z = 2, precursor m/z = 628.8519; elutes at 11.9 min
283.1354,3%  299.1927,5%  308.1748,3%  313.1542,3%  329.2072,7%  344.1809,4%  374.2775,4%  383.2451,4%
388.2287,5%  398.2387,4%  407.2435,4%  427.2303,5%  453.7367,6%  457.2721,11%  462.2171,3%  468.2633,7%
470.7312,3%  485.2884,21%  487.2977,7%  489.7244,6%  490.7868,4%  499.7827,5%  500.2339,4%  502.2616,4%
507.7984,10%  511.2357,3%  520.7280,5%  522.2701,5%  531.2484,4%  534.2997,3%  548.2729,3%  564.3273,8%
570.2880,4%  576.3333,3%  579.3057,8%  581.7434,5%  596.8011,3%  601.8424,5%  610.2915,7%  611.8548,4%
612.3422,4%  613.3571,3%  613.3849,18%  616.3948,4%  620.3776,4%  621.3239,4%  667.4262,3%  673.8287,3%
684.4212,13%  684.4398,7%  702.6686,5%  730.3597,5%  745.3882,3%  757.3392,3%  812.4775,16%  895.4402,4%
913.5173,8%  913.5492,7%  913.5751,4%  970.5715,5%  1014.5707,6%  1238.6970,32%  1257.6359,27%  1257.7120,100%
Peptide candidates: {"EITTQAKPVNR": "99%"}
Modifications: none; Chemical formula: C53H93N17O18; Calculated mass: 1255.6884 Da; Share of listed intensity explained: 23%; Order not fixed by the main ion series: V9-R11
Identified fragments:
mz,ion
388.2287,y3
485.2884,y4
613.3849,y5
684.4212,y6
812.4775,y7
913.5173,y8
457.2721,y8++
1014.5707,y9
564.3273,y10++
344.1809,b3
468.2633,y4-NH3

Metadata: The sample was sourced from Arabidopsis thaliana. Sample details: material: seedlings; time: 10 days; extract: anti-GFP immunoprecipitation. Protein cleavage by trypsin. MS instrument: timsTOF Pro | fragmentation: CID.